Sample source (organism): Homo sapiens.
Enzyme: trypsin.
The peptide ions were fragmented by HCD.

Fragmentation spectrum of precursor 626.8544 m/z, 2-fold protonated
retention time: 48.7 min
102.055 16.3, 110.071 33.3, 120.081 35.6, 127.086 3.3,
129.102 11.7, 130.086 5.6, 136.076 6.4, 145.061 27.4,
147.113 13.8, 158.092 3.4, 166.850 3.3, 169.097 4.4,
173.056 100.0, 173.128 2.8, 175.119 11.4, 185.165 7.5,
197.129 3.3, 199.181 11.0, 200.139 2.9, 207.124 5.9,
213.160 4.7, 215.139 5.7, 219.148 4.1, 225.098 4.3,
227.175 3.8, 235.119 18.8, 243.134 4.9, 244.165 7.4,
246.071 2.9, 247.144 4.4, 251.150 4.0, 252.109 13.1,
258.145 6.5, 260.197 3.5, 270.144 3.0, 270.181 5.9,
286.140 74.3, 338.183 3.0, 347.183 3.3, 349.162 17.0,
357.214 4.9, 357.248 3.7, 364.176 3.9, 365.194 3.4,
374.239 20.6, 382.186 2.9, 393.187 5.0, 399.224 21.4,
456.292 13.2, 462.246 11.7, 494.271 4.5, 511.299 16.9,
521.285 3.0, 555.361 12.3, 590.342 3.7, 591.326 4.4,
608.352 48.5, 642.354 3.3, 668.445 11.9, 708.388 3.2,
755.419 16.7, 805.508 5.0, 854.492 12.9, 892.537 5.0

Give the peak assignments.
mz,ion
147.113,y1
260.197,y2
374.239,y3
511.299,y4
608.352,y5
755.419,y6
854.492,y7
173.056,b1
286.140,b2
399.224,b3
129.102,y1-H2O
130.086,y1-NH3
357.214,y3-NH3
494.271,y4-NH3
591.326,y5-NH3
145.061,a1
258.145,a2
185.165,IV-CO internal
199.181,LI-CO internal
207.124,PH-CO internal
213.160,IV internal
219.148,VF-CO internal
227.175,LI internal
235.119,PH internal
247.144,VF internal
252.109,HN internal
349.162,PHN internal
365.194,HNL internal
382.186,FPH internal
462.246,PHNL internal
102.055,imm(E)
110.071,imm(H)
120.081,imm(F)

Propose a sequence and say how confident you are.
[Carbamyl]-ELIVFPHNLK
Match probability: 99%

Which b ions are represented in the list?
b1, b2 and b3.

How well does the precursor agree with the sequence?
Theoretical m/z 626.8561; mass error -2.6 ppm.

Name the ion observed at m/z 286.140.
The annotation at m/z 286.140 is b2, which stands for the first 2 residues (EL), charge 1+.

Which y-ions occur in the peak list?
y1, y2, y3, y4, y5, y6 and y7.